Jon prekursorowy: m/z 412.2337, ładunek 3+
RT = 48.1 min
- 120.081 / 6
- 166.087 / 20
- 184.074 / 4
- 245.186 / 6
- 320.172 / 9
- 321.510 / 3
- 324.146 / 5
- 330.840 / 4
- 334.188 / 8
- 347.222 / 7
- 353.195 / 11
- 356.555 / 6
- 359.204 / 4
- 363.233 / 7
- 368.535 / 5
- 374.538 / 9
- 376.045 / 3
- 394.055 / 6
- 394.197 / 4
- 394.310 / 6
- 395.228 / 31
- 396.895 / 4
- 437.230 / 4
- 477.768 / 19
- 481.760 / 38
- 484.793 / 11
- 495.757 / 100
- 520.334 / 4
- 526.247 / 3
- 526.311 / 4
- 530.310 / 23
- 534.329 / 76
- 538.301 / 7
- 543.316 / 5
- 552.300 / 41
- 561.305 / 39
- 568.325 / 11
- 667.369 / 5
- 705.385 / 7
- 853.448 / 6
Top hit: RYPIHWHLL
How sure: very high, 99%
Elemental formula: C61H87N17O11
Mass error: +1.8 ppm
Intensity explained: 40%
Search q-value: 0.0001
Source protein: Fibrocystin-L (PKHD1L1, Q86WI1)
Position in protein: 2473-2481
Order not shown by the fragments: R1-Y2, P3-I4
Ions assigned:
- 120.081 / 6 "?"
- 166.087 / 20 "?"
- 184.074 / 4 "?"
- 245.186 / 6 "y2+"
- 320.172 / 9 "b2+"
- 321.510 / 3 "?"
- 324.146 / 5 "?"
- 330.840 / 4 "?"
- 334.188 / 8 "b5++"
- 347.222 / 7 "?"
- 353.195 / 11 "y5++"
- 356.555 / 6 "?"
- 359.204 / 4 "?"
- 363.233 / 7 "?"
- 368.535 / 5 "?"
- 374.538 / 9 "?"
- 376.045 / 3 "?"
- 394.055 / 6 "?"
- 394.197 / 4 "?"
- 394.310 / 6 "?"
- 395.228 / 31 "?"
- 396.895 / 4 "?"
- 437.230 / 4 "IHW internal"
- 477.768 / 19 "?"
- 481.760 / 38 "?"
- 484.793 / 11 "?"
- 495.757 / 100 "b7++"
- 520.334 / 4 "?"
- 526.247 / 3 "?"
- 526.311 / 4 "?"
- 530.310 / 23 "b4+"
- 534.329 / 76 "?"
- 538.301 / 7 "?"
- 543.316 / 5 "?"
- 552.300 / 41 "b8++"
- 561.305 / 39 "?"
- 568.325 / 11 "y4+"
- 667.369 / 5 "b5+"
- 705.385 / 7 "y5+"
- 853.448 / 6 "b6+"

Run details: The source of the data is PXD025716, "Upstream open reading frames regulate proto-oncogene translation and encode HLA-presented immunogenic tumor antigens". The sample is from Homo sapiens. Conditions of this sample: material: CD34-enriched hematopoietic progenitor cells from mobilized blood; clinical group: benign (no hematological malignancy); extract: HLA class I peptides (W6/32 immunoaffinity); method: nano-LC-MS/MS, Orbitrap Fusion Lumos, CID, positive. The samples were not digested with a protease. Peptide fragmentation: CID.